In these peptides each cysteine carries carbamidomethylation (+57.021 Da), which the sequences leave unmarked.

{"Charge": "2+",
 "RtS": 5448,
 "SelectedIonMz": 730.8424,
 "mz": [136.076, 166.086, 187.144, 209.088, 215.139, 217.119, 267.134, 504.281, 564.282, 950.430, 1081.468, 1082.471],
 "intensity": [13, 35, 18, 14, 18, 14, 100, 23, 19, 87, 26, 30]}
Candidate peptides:
* FDKIEDMAMLTF: 90%
PTMs: none
Molecular formula: C66H101N13O20S2
Precursor mass error: -1.7 ppm
Intensity explained: 90%
Backbone bonds with an ion: 5 of 11
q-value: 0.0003
Precursor neutral mass: 1459.670 Da
Order not shown by the fragments: F1-I4, E5-A8
Peak identities: y2 = 267.134, b8 = 950.430, y1 = 166.086, b9 isotope = 1082.471, b9 = 1081.468, b4 = 504.281, y5-H2O = 564.282, int(LT-CO) = 187.144, int(LT) = 215.139

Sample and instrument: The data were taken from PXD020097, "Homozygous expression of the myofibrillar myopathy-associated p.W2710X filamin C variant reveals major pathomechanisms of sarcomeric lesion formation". organism=Mus musculus. The sample: material: soleus muscle fiber sarcoplasm, laser-microdissected; extract: tryptic digest. Digestion enzyme: trypsin. Source instrument: Q Exactive.